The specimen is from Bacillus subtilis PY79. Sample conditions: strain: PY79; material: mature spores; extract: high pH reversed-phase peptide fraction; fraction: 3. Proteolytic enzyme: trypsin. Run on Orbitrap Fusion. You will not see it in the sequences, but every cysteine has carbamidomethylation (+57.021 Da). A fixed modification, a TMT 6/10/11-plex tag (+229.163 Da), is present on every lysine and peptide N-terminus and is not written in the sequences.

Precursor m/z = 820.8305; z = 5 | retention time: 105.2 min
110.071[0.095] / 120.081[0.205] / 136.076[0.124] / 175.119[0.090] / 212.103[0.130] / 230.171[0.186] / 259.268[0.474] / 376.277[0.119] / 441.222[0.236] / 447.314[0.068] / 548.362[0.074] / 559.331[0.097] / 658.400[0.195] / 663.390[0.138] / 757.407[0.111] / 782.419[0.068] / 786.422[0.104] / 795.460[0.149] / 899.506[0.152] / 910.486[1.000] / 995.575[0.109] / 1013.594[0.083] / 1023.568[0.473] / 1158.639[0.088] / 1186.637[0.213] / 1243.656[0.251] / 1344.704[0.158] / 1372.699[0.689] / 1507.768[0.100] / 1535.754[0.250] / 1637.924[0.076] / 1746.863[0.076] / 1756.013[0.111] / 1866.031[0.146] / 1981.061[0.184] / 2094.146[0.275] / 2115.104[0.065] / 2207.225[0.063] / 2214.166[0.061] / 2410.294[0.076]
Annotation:
| m/z | ion |
|---|---|
| 175.119 | y1+ |
| 441.222 | y3+ |
| 782.419 | y6+ |
| 1637.924 | y11+ |
| 1866.031 | y13+ |
| 1981.061 | y14+ |
| 2094.146 | y15+ |
| 2207.225 | y16+ |
| 559.331 | b3+ |
| 658.400 | b4+ |
| 795.460 | b5+ |
| 910.486 | b6+ |
| 1023.568 | b7+ |
| 1186.637 | b8+ |
| 1243.656 | b9+ |
| 1372.699 | b10+ |
| 1535.754 | b11+ |
| 1746.863 | b13+ |
| 995.575 | a7+ |
| 1158.639 | a8+ |
| 1344.704 | a10+ |
| 1507.768 | a11+ |
| 212.103 | PN internal |
| 110.071 | imm H |
| 120.081 | imm F |
| 136.076 | imm Y |
| 230.171 | whole tag |
Candidate: DITVHDLYGEYPNFIIDVEKEQQLLLDHER
ID confidence: confident
PTMs: only the fixed ones
Formula: C180[13C]8H289N43[15N]2O57
Mass error: -3.6 ppm
Intensity explained: 78%
Protein match: Uncharacterized NAD(P)H oxidoreductase YrkL (yrkL, P54439)
Protein positions: 30-59
Observed mass: 4099.116 Da
Stretches of unproven order: D1-T3, P12-N13, V18-E19, K20-L24, L25-D27, H28-E29